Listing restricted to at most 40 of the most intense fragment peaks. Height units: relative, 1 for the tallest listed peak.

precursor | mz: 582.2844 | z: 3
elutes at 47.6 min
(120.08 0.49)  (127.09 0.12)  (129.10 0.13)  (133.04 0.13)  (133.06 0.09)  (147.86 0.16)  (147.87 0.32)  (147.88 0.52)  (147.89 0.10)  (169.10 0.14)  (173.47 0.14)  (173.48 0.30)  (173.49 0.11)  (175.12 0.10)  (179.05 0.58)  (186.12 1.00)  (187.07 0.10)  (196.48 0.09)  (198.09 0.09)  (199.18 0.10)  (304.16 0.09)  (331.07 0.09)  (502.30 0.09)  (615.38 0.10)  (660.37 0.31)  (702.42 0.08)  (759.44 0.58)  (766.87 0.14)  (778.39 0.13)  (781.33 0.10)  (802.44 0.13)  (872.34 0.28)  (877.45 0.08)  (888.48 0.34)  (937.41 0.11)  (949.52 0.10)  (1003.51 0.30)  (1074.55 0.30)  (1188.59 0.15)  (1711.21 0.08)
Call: NVDDLNADEVN[+0.9840]EIRK (confidence 0.85)
Modified residues: deamidation on N11; Molecular formula: C71H117N21O30; Precursor mass error: +2.2 ppm; Intensity explained: 37%; Bonds covered: 6 of 14; Taxon: Nitratidesulfovibrio vulgaris; Neutral mass: 1743.831 Da; Residues the ladder does not order: N1-L5, N11-K15
Interpreted peaks:
| m/z | ion |
|---|---|
| 186.12 | a2 |
| 759.44 | y6 |
| 888.48 | y7 |
| 660.37 | y5 |
| 1003.51 | y8 |
| 1074.55 | y9 |
| 1188.59 | y10 |
| 129.10 | y1-H2O |

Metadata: Sample species: Nitratidesulfovibrio vulgaris str. Hildenborough. Recorded for this sample: strain: Hildenborough DSM 644; material: whole cell pellet; treatment: no sulfamethoxazole; dose: 0 µM; medium: hydrogen, acetate, sulfate; time: day 31, late stationary phase; extract: tryptic digest of crude extract. Enzymatic digestion was performed using trypsin. Setup: Orbitrap Fusion, HCD.